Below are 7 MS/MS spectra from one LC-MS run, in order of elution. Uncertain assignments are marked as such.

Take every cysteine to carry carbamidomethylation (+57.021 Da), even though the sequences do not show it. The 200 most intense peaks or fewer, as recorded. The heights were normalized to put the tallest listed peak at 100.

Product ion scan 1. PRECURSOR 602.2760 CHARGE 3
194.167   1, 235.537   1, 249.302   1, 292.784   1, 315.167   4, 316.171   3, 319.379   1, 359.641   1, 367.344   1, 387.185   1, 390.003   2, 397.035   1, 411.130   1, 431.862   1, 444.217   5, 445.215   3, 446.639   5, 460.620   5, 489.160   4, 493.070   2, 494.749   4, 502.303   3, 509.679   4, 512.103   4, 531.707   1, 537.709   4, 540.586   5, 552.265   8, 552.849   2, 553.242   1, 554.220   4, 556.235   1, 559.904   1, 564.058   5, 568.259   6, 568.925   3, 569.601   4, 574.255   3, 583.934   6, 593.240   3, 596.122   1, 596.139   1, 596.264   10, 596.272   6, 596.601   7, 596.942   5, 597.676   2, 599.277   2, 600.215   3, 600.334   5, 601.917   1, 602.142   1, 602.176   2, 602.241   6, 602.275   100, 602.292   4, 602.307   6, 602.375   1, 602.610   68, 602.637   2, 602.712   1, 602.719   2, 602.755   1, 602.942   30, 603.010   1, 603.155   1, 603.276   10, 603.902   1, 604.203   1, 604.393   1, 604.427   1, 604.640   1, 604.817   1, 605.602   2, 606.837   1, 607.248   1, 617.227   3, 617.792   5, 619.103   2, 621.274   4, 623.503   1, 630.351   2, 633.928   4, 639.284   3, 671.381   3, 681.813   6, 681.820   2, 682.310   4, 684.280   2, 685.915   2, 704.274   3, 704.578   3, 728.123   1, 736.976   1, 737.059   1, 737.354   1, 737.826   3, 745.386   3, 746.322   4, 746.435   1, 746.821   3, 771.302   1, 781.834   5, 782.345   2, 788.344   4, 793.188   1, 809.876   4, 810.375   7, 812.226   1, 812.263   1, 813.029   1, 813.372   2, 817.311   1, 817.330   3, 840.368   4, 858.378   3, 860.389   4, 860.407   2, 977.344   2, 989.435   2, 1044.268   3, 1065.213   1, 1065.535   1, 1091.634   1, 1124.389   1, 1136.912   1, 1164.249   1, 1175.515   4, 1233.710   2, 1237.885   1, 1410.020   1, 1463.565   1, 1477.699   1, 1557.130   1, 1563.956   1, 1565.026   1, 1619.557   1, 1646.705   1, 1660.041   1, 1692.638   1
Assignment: GEKEEEDKDDEEKPK, near certain
Modified residues: none; Calculated monoisotopic mass: 1803.8010 Da
Annotated peaks:
315.167: b3
444.217: b4
494.749: y8^2+
552.265: y9^2+
556.235: b5-17
596.272: precursor-18^3+
596.601: precursor-18^3+ iso1
602.275: precursor^3+
630.351: y5
684.280: b6-18
745.386: y6
809.876: y13^2+
810.375: y13^2+ iso1
817.330: b7
860.407: y7

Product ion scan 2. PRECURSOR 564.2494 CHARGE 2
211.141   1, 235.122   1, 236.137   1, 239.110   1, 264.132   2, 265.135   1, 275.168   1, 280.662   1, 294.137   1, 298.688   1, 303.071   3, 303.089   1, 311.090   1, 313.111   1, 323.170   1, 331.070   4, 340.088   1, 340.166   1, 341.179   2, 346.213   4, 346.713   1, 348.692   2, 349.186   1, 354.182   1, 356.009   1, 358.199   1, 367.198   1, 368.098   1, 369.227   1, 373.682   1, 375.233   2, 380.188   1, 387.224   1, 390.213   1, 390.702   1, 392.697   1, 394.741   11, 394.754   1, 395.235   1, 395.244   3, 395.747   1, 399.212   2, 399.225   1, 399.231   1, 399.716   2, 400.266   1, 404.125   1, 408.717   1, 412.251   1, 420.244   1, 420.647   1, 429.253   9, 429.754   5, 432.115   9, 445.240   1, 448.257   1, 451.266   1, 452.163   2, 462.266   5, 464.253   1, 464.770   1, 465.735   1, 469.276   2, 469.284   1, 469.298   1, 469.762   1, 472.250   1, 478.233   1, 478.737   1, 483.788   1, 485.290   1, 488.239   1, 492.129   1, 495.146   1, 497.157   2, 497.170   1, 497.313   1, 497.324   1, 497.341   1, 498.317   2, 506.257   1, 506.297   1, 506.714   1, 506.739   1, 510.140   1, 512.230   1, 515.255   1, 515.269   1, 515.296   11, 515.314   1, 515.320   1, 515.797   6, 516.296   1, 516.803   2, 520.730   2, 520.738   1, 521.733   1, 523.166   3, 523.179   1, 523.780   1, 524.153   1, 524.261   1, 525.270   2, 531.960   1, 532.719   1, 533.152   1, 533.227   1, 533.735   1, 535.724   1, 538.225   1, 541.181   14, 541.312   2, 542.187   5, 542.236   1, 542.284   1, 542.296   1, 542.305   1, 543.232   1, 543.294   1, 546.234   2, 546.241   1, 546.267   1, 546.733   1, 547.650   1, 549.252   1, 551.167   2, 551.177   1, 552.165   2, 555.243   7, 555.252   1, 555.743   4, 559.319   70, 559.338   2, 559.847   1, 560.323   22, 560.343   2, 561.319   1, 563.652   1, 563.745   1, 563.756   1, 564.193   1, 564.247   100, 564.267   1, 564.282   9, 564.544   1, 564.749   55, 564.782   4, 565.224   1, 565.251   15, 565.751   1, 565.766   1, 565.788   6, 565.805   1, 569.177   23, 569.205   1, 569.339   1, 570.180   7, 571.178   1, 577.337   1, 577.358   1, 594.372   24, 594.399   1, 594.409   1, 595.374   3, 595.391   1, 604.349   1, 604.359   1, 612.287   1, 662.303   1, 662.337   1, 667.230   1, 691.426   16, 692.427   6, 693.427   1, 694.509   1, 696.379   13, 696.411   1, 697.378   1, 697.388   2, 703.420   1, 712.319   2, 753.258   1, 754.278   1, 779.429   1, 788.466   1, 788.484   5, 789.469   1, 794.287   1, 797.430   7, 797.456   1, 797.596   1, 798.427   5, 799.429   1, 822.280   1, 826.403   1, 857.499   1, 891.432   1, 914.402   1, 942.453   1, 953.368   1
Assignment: SY[+79.9663]THPSSLR, near certain
Modified residues: phosphorylation on Y2; Calculated monoisotopic mass: 1126.4808 Da
Annotated peaks:
303.071: a2
331.070: b2
348.692: y6^2+
375.233: y3
390.213: y7-18^2+
390.702: y7-17^2+
399.212: y7^2+
399.716: y7^2+ iso1
404.125: a3
420.647: b7^2+
432.115: b3
445.240: y4-17
462.266: y4
515.255: precursor-98^2+
520.730: y8^2+
541.181: a4
541.312: y5-18
542.187: a4 iso1
542.296: y5-17
543.294: y5-17 iso1
551.167: b4-18
555.243: precursor-18^2+
555.743: precursor-18^2+ iso1
559.319: y5
560.323: y5 iso1
564.247: precursor^2+
569.177: b4
570.180: b4 iso1
571.178: b4 iso2
696.379: y6
697.378: y6 iso1
697.388: y6 iso1
753.258: b6
797.430: y7
798.427: y7 iso1
799.429: y7 iso2
822.280: b7-18
953.368: b8

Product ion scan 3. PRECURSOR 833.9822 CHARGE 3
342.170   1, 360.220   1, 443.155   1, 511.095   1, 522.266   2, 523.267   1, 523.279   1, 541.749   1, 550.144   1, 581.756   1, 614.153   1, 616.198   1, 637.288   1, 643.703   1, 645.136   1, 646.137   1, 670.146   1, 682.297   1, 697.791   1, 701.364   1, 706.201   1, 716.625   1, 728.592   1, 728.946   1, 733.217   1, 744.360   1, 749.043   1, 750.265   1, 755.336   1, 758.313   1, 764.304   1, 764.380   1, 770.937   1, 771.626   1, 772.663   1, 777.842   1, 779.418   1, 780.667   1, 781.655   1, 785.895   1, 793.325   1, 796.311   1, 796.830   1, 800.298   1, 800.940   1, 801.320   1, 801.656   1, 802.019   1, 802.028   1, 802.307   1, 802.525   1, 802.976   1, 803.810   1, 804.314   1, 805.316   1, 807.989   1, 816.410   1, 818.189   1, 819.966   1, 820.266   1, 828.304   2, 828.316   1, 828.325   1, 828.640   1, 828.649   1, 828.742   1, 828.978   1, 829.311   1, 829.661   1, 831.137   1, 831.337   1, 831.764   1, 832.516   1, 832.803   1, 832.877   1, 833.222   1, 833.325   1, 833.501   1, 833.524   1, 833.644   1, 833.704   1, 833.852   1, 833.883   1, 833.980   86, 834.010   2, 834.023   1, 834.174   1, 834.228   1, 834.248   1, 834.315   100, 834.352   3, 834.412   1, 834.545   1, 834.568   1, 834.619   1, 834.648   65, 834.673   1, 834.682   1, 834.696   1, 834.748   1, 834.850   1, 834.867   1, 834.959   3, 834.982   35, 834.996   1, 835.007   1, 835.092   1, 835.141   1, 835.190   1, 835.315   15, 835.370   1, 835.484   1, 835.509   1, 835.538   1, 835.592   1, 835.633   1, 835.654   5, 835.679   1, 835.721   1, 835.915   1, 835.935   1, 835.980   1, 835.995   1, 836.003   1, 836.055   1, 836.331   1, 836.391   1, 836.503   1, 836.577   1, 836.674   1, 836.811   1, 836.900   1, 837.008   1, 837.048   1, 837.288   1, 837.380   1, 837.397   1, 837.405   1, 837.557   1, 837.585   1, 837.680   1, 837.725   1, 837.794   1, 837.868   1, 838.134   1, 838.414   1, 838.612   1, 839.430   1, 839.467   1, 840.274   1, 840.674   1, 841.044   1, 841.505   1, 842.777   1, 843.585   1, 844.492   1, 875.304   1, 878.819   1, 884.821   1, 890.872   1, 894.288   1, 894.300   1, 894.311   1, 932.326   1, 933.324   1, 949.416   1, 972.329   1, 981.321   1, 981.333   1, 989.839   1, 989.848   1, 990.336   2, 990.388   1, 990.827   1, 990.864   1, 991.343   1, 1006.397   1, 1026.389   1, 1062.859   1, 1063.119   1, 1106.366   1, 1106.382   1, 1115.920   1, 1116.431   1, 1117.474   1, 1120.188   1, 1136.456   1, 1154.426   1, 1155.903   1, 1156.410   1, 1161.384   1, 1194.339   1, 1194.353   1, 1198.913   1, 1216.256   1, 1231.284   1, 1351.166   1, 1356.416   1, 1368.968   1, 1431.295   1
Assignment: DYTY[+79.9663]RDY[+79.9663]GHSSSRDDYPSR, toss-up; else DY[+79.9663]TYRDY[+79.9663]GHSSSRDDYPSR, long shot
Annotated peaks for the first candidate:
342.170: y3-17
522.266: y4
523.267: y4 iso1
541.749: y9^2+
637.288: y5
682.297: y12^2+
801.320: precursor-98^3+
801.656: precursor-98^3+ iso1
803.810: y13^2+
828.304: precursor-17^3+
828.640: precursor-17^3+ iso1
828.978: precursor-17^3+ iso2
829.311: precursor-17^3+ iso3
833.980: precursor^3+
894.300: b6
932.326: b14^2+
981.321: b15-17^2+
989.848: b15^2+
1062.859: b16-17^2+
1154.426: b18-18^2+
1194.353: b8

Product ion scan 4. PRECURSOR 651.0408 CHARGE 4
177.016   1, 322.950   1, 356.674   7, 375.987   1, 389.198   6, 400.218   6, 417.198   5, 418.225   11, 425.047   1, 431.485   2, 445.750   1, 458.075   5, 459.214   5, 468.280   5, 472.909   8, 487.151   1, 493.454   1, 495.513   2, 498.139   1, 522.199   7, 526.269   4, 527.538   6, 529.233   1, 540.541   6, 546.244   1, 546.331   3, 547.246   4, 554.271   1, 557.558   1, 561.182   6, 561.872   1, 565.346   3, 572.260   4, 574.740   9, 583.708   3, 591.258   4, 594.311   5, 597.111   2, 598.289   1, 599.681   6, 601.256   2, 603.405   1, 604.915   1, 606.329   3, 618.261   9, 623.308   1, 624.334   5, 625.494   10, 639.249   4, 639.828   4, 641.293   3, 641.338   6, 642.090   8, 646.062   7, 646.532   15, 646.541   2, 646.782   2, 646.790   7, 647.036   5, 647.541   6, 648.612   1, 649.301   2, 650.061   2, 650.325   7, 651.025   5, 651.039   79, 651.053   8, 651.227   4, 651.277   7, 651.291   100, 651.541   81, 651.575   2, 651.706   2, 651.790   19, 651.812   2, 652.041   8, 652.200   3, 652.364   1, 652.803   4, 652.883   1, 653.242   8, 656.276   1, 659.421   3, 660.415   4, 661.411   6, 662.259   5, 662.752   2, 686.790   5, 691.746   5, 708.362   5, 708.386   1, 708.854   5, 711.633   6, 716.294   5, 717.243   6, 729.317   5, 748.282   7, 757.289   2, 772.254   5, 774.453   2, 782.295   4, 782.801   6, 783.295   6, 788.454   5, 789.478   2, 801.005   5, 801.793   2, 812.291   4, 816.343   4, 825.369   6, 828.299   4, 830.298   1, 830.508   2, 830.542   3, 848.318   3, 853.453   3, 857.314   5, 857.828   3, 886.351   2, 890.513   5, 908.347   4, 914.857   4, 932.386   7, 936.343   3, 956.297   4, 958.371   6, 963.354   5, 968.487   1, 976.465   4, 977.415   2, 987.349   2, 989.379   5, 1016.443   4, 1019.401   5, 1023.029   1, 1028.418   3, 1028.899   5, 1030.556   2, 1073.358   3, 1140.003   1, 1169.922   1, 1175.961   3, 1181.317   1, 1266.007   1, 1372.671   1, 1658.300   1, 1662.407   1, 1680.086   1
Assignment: LSSEHY[+79.9663]SSQSHGNSMTELKPSSK, likely
Annotated peaks:
400.218: y4-18
417.198: b4
418.225: y4
526.269: a5
546.331: y5
554.271: b5
639.828: y12^2+
646.532: precursor-18^4+
646.782: precursor-17^4+
647.036: precursor-17^4+ iso1
651.039: precursor^4+
653.242: b11-18^2+
659.421: y6
662.259: b11^2+
708.362: y13^2+
782.295: b14-18^2+
782.801: b14-17^2+
783.295: b14-17^2+ iso1
788.454: y7
801.005: y21^3+
848.318: b15-17^2+
963.354: b17-17^2+
1019.401: b18-18^2+
1028.418: b18^2+

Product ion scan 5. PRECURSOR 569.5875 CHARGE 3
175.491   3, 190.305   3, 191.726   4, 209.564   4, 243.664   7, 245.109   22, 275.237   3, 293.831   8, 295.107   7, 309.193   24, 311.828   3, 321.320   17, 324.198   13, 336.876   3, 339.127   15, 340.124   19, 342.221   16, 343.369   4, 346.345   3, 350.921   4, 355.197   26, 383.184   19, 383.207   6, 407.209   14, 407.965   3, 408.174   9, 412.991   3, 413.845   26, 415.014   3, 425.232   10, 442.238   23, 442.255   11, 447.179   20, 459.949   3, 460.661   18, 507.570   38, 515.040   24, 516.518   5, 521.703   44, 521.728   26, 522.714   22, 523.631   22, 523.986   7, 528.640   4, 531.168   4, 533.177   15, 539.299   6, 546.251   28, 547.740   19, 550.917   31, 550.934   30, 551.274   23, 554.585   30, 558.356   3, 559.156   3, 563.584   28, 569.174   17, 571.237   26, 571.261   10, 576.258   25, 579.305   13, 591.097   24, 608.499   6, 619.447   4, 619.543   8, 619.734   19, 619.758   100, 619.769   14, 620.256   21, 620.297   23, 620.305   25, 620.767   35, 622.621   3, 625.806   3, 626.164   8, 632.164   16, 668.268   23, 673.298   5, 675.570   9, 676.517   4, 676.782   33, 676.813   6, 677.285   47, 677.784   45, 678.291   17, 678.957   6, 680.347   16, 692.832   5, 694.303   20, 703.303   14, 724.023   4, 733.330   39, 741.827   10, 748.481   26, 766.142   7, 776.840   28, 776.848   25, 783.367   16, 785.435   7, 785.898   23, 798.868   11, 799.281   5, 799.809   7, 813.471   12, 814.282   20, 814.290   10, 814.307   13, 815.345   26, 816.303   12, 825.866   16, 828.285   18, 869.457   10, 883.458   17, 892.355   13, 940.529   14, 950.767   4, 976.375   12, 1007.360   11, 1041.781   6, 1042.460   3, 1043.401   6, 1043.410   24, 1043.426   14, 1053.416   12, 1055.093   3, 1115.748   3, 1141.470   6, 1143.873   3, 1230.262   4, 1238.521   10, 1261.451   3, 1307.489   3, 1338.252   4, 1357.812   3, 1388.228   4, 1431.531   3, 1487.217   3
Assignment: GPSLNPVLDY[+79.9663]DHGSR, near certain
Modified residues: phosphorylation on Y10; Calculated monoisotopic mass: 1705.7461 Da; Protein: Matrin-3 (MATR3, P43243); Species: Homo sapiens
Annotated peaks:
355.197: b4
521.703: y8^2+
563.584: precursor-18^3+
571.237: y9^2+
571.261: y5
619.769: y10^2+
668.268: y11-17^2+
676.782: y11^2+
677.285: y11^2+ iso1
677.784: y11^2+ iso2
678.291: y11^2+ iso3
733.330: y12^2+
776.840: y13^2+
814.290: y6
1141.470: y9
1238.521: y10

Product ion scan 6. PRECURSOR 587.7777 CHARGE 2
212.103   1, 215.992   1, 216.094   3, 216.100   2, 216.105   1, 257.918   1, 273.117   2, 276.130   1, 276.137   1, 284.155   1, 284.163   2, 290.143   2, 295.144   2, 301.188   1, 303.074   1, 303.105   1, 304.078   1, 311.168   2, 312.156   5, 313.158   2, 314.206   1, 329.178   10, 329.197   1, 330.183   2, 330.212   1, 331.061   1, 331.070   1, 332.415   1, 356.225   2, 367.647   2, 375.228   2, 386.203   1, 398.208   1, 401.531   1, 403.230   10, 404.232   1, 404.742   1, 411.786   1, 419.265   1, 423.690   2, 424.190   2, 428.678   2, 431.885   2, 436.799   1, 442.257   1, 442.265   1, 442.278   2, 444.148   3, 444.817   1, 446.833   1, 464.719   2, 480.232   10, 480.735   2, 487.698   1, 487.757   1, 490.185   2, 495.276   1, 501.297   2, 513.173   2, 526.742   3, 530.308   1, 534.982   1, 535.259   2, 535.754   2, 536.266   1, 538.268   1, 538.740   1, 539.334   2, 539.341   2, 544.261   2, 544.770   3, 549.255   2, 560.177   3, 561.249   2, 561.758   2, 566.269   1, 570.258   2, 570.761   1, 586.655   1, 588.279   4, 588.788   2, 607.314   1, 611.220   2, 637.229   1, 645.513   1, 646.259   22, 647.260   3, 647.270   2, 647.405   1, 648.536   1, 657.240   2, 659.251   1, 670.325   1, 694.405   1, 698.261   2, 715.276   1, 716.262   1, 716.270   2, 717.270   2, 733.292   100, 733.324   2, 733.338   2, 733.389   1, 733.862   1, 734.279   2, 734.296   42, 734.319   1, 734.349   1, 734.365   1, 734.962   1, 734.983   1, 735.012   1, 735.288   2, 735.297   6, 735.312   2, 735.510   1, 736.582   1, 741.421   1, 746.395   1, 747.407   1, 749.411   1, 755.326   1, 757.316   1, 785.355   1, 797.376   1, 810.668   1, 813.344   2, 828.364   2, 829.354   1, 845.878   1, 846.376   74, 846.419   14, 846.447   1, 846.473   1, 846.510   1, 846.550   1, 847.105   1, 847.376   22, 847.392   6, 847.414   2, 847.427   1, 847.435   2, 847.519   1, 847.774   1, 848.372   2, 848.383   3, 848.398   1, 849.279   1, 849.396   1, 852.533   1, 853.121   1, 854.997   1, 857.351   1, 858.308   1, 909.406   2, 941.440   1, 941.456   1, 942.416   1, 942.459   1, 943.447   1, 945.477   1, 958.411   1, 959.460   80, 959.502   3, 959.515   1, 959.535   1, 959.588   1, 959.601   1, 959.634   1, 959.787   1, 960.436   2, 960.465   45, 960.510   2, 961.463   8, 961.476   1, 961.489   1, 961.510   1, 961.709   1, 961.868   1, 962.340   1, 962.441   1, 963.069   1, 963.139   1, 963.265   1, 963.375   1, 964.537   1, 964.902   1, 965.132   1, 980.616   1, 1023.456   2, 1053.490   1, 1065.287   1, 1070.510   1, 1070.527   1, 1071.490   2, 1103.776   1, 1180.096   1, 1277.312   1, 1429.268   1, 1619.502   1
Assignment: SQLLSY[+79.9663]IDR, near certain
Modified residues: phosphorylation on Y6; Calculated monoisotopic mass: 1173.5431 Da; Protein: DNA replication licensing factor MCM7 (MCM7, P33993); Species: Homo sapiens
Annotated peaks:
216.100: b2
273.117: y2-17
290.143: y2
301.188: a3
303.074: internal-SY[+79.9663]-28
311.168: b3-18
312.156: b3-17
313.158: b3-17 iso1
314.206: internal-LLS
329.178: b3
330.183: b3 iso1
331.070: internal-SY[+79.9663]
386.203: y3-17
403.230: y3
404.232: y3 iso1
423.690: y6^2+
424.190: y6^2+ iso1
442.265: b4
480.232: y7^2+
480.735: y7^2+ iso1
535.259: y8-18^2+
535.754: y8-17^2+
544.261: y8^2+
646.259: y4
647.260: y4 iso1
715.276: y5-18
716.262: y5-17
733.292: y5
828.364: y6-18
829.354: y6-17
846.376: y6
941.456: y7-18
959.460: y7

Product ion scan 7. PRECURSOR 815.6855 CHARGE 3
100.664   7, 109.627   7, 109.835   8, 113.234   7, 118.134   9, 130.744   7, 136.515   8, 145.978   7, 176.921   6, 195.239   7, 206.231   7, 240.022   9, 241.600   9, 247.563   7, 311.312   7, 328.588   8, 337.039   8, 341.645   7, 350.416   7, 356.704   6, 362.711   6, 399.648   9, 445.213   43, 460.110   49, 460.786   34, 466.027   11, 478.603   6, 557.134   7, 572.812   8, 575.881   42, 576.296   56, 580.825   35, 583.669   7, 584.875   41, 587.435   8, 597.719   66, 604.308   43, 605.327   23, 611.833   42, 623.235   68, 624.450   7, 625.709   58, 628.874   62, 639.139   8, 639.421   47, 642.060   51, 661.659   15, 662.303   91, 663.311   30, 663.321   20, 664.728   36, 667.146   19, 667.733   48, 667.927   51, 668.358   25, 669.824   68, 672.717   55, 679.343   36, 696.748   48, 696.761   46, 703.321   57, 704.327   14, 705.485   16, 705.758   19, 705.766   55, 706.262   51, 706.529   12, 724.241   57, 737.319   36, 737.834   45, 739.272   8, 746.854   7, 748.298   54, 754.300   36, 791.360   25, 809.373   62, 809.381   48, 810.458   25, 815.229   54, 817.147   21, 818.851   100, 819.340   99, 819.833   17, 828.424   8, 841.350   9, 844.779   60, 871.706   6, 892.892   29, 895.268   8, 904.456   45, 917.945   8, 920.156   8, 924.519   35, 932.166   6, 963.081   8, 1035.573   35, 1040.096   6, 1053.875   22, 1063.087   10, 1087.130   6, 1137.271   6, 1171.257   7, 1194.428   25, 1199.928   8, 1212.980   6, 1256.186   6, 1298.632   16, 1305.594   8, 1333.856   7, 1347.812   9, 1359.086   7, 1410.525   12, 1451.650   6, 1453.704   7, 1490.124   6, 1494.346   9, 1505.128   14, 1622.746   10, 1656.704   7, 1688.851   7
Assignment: RYDQDLCY[+79.9663]TDILFTEQER, very likely
Modified residues: phosphorylation on Y8; Calculated monoisotopic mass: 2444.0356 Da; Protein: 116 kDa U5 small nuclear ribonucleoprotein component (EFTUD2, Q15029); Species: Homo sapiens
Annotated peaks:
460.110: internal-Y[+79.9663]TD
597.719: b8^2+
662.303: y5
663.311: y5 iso1
696.748: b10-18^2+
705.758: b10^2+
791.360: b6
809.381: y6
818.851: b12^2+
819.340: y12-17^2+
904.456: y7-18
1194.428: b8
1410.525: b10

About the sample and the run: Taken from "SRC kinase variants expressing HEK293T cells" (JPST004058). Origin (species): Homo sapiens. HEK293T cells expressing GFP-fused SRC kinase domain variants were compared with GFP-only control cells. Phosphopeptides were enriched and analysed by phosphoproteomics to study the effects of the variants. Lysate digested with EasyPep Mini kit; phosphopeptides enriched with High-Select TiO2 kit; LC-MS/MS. Experimental condition: strain: HEK293T; material: cell lysate; extract: TiO2 phosphopeptide enrichment. Proteins were cut into peptides with trypsin.